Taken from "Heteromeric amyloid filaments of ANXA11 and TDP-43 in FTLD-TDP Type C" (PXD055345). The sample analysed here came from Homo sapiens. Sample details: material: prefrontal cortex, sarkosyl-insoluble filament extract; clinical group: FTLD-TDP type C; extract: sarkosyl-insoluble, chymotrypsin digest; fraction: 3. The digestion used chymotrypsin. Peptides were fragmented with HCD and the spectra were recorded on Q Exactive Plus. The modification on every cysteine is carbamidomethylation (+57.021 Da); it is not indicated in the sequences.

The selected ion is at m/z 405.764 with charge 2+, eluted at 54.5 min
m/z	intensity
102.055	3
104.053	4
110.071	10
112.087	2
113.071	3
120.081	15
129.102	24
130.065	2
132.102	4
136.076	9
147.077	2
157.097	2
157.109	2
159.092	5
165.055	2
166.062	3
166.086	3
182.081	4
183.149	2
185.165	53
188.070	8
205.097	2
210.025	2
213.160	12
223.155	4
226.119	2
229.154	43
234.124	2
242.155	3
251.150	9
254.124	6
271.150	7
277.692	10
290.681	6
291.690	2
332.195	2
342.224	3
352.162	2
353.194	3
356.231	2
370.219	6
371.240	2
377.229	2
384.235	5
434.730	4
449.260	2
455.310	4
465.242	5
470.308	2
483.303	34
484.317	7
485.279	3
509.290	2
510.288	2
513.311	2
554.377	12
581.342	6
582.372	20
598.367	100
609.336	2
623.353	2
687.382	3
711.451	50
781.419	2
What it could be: {"VLNRVPL": 0.99}
Modifications: none | Molecular formula: C37H67N11O9 | Explained intensity: 65% | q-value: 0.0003
Fragment annotation:
102.055	3	n/a
104.053	4	n/a
110.071	10	n/a
112.087	2	immonium R-NH3
113.071	3	n/a
120.081	15	n/a
129.102	24	n/a
130.065	2	n/a
132.102	4	y1
136.076	9	n/a
147.077	2	n/a
157.097	2	n/a
157.109	2	n/a
159.092	5	n/a
165.055	2	n/a
166.062	3	n/a
166.086	3	n/a
182.081	4	n/a
183.149	2	n/a
185.165	53	a2
188.070	8	n/a
205.097	2	n/a
210.025	2	n/a
213.160	12	b2
223.155	4	n/a
226.119	2	n/a
229.154	43	y2
234.124	2	n/a
242.155	3	b4^2
251.150	9	n/a
254.124	6	n/a
271.150	7	internal NR
277.692	10	n/a
290.681	6	n/a
291.690	2	b5^2
332.195	2	n/a
342.224	3	n/a
352.162	2	n/a
353.194	3	n/a
356.231	2	y6^2
370.219	6	internal NRV
371.240	2	n/a
377.229	2	n/a
384.235	5	internal LNR
434.730	4	n/a
449.260	2	n/a
455.310	4	a4
465.242	5	n/a
470.308	2	n/a
483.303	34	b4
484.317	7	n/a
485.279	3	n/a
509.290	2	n/a
510.288	2	n/a
513.311	2	n/a
554.377	12	a5
581.342	6	y5-NH3
582.372	20	b5
598.367	100	y5
609.336	2	n/a
623.353	2	n/a
687.382	3	n/a
711.451	50	y6
781.419	2	n/a